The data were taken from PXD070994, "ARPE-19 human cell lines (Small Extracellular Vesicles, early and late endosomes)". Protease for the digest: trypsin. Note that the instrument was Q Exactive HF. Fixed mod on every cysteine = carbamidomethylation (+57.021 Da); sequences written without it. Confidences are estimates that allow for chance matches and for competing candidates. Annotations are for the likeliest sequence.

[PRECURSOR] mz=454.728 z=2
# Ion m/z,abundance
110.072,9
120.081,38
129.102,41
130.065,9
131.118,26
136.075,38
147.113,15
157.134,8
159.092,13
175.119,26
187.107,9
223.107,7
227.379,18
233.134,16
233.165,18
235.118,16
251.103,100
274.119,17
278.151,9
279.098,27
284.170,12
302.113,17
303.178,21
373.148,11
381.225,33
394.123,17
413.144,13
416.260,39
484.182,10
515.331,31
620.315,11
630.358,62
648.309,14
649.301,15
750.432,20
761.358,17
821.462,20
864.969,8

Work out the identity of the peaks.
{"175.119": "y1 +R", "303.178": "y3 +AG", "416.260": "y4 +L", "515.331": "y5 +V", "630.358": "y6 +D", "279.098": "b2 +DY", "394.123": "b3 +D", "251.103": "a2", "136.075": "immonium Y"}

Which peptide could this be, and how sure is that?
DYDVLAGR 99%